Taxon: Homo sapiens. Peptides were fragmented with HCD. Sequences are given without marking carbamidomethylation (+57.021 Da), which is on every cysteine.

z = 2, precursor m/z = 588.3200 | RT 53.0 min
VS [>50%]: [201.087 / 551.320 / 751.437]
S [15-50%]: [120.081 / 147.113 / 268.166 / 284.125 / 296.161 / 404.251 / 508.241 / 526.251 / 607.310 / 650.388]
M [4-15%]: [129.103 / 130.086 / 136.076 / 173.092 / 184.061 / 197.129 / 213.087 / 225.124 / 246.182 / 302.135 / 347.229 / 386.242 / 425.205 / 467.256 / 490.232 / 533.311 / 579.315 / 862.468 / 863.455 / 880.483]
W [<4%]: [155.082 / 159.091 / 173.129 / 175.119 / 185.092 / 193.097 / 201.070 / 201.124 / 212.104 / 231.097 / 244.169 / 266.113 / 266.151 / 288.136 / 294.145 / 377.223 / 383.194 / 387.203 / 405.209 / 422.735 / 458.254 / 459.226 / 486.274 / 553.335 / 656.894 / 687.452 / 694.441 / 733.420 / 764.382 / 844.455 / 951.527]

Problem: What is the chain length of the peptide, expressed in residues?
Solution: The peptide has 11 residues.

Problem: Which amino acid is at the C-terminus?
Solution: K = lysine.

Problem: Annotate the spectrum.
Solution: {"Imm-F": 120.08, "y1-18": 129.10, "y1-17": 130.09, "y1": 147.11, "AE-28 internal": 173.09, "TV-28 internal": 173.13, "a2": 197.13, "AE internal": 201.09, "TV internal": 201.12, "ET-18 internal": 213.09, "b2": 225.12, "ET internal": 231.10, "y2": 246.18, "a3": 268.17, "AET-18 internal": 284.13, "b3": 296.16, "AET internal": 302.14, "y3": 347.23, "y4-18": 386.24, "y4": 404.25, "b4": 425.21, "y9-18^2": 467.26, "b5-18": 508.24, "b5": 526.25, "y5-18": 533.31, "y5": 551.32, "p-18^2": 579.32, "b6-18": 607.31, "y6": 650.39, "y7-18": 733.42, "y7": 751.44, "y8-18": 862.47, "y8-17": 863.46, "y8": 880.48, "y9": 951.53}

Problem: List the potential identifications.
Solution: [-17.0265]-QLAETVFGTVK, secure

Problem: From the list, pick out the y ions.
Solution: y1, y2, y3, y4, y5, y6, y7, y8 and y9.

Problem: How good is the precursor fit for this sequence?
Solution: The mass error is +1.7 ppm, as the calculated m/z is 588.3190.

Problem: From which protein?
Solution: Phosphatidate phosphatase LPIN3 (LPIN3, Q9BQK8), residues 6 to 16.